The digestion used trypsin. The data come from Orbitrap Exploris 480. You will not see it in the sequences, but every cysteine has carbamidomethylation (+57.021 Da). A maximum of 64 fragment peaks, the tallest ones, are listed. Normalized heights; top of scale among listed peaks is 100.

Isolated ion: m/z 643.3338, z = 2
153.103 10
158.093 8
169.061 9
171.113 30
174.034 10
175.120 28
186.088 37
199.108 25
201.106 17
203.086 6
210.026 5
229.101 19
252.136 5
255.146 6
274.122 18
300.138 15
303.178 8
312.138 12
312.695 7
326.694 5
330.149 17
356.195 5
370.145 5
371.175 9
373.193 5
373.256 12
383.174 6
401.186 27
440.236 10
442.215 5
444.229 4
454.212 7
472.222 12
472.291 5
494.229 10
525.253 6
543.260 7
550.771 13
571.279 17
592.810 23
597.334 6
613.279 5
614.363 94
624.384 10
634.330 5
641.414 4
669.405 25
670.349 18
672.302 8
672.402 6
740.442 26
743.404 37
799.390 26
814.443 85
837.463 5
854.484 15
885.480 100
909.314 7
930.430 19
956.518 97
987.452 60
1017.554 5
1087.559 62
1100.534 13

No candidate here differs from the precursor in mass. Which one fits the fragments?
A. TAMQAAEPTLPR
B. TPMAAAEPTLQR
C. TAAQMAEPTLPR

B
Compare the matched b and y ions: 3 for A, 15 for B and 2 for C.

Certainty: 0.99
Fragment ions: 158.09 y1-NH3 | 171.11 a2 | 175.12 y1 | 199.11 b2 | 201.11 int PM-CO | 203.09 int MA | 229.10 int PM | 274.12 int MAA | 300.14 int PMA | 303.18 y2 | 312.14 b3-H2O | 330.15 b3 | 371.18 int PMAA | 373.19 a4 | 383.17 b4-H2O | 401.19 b4 | 442.22 int PMAAA | 444.23 a5 | 454.21 b5-H2O | 472.22 b5 | 525.25 b6-H2O | 543.26 b6 | 592.81 y11++ | 597.33 y5-NH3 | 614.36 y5 | 634.33 p-H2O++ | 672.30 b7 | 743.40 y6 | 814.44 y7 | 885.48 y8 | 956.52 y9 | 1087.56 y10